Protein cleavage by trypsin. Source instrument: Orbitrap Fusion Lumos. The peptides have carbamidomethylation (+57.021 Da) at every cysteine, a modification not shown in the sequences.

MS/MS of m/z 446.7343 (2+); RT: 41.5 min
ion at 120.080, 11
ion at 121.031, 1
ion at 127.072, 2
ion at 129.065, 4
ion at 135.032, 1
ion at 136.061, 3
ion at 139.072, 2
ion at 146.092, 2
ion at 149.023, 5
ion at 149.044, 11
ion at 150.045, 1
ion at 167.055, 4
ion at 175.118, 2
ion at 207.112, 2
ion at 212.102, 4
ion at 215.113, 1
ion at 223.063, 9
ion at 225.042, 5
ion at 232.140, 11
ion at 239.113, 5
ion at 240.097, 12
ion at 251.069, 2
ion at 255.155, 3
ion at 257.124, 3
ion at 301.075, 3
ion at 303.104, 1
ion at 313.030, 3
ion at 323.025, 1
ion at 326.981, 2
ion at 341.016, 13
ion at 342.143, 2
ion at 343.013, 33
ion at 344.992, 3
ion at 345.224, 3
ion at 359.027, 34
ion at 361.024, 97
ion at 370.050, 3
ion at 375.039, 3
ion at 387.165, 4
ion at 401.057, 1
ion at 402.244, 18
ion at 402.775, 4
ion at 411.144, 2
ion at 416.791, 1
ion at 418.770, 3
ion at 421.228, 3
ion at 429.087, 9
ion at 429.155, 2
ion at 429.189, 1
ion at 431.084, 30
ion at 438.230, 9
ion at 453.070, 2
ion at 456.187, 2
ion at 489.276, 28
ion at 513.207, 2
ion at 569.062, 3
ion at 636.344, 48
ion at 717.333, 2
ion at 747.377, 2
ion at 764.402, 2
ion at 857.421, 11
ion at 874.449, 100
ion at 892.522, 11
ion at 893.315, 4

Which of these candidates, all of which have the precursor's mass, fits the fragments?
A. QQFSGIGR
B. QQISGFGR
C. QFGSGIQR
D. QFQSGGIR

QQFSGIGR, candidate A.

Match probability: 0.99
Fragment annotation:
| m/z | ion |
|---|---|
| 175.118 | y1 |
| 232.140 | y2 |
| 345.224 | y3 |
| 402.244 | y4 |
| 489.276 | y5 |
| 636.344 | y6 |
| 764.402 | y7 |
| 257.124 | b2 |
| 215.113 | y2-NH3 |
| 747.377 | y7-NH3 |
| 239.113 | b2-H2O |
| 240.097 | b2-NH3 |
| 387.165 | b3-NH3 |
| 120.080 | imm(F) |